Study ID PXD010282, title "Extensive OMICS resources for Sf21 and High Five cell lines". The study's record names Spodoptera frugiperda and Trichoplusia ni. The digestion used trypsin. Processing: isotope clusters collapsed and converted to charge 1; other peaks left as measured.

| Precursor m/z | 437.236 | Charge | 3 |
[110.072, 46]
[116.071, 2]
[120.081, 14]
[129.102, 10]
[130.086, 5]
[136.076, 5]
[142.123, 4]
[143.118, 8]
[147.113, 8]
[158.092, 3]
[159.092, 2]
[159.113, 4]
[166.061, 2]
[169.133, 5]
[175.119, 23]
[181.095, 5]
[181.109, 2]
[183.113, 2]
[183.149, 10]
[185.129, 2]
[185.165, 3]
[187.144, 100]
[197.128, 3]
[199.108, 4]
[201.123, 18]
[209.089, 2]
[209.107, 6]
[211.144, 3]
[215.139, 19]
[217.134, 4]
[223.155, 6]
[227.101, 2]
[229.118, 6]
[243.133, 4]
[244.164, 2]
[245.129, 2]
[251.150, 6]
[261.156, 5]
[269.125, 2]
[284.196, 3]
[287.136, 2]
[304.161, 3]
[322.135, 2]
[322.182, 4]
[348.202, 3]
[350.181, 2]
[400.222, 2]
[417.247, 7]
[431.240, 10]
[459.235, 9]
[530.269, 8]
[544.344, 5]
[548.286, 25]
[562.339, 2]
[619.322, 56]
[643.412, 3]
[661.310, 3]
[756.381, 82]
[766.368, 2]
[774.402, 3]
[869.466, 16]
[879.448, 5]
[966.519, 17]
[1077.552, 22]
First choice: TLEPLHAMLER
Probability: 99%
Monoisotopic mass: 1308.6860 Da | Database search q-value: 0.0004 | Order not shown by the fragments: T1-L2
Peak assignments: 110.072 [H immonium], 158.092 [y(1)-NH3], 175.119 [y(1)], 183.149 [internal PL-CO], 187.144 [a(2)], 197.128 [b(2)-H2O], 199.108 [internal EP-CO], 211.144 [internal PL], 215.139 [b(2)], 223.155 [internal LH-CO], 227.101 [internal EP], 243.133 [internal LE], 251.150 [internal LH], 287.136 [y(2)-NH3], 304.161 [y(2)], 348.202 [internal PLH], 400.222 [y(3)-NH3], 417.247 [y(3)], 548.286 [y(4)], 619.322 [y(5)], 756.381 [y(6)], 869.466 [y(7)], 966.519 [y(8)], 1077.552 [y(9)-H2O]